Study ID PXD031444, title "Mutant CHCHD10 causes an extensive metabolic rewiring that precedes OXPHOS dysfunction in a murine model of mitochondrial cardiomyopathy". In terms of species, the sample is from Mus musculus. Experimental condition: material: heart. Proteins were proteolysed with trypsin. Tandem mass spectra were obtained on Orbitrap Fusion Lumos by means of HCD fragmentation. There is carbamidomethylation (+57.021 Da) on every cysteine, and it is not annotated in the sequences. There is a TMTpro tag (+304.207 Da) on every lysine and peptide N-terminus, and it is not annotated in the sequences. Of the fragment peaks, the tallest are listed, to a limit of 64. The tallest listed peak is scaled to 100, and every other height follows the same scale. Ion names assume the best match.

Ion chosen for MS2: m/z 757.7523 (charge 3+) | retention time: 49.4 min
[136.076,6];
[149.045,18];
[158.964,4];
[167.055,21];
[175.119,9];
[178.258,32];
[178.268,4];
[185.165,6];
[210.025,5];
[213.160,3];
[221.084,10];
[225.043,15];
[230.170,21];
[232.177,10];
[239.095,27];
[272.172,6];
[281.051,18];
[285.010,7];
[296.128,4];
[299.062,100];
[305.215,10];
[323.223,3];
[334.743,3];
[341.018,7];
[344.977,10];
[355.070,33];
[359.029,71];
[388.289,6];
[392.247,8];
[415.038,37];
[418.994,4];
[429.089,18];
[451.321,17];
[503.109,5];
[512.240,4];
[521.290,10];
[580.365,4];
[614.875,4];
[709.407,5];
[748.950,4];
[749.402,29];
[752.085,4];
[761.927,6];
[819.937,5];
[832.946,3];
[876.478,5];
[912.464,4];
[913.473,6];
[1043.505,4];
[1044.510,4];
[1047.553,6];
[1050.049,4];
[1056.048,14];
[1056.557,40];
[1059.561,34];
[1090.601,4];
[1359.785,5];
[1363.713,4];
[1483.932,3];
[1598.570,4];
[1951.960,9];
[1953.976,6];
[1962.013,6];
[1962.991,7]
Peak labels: 451.32 [y1 +K] | 580.37 [y2 +E] | 709.41 [y3 +E] | 614.88 [y5^2 +SK] | 1359.79 [y6 +M] | 761.93 [y7^2 +Y] | 392.25 [b1 +S] | 521.29 [b2 +E] | 749.40 [b4 +LD] | 912.46 [b5 +Y] | 1043.51 [b6 +M] | 136.08 [immonium Y] | 305.22 [intact tag] | 1044.51 [b6 iso1]
Best match: SELDYMSKEEK
P(correct): 0.90
Modifications: only the fixed ones
Formula: C81[13C]21H166N16[15N]6O32S
Precursor error: +2.9 ppm
Bond coverage: 8 of 10
Source protein: Titin (Ttn, A2ASS6)
Taxon: Mus musculus
Stretches of unproven order: L3-D4, S7-K8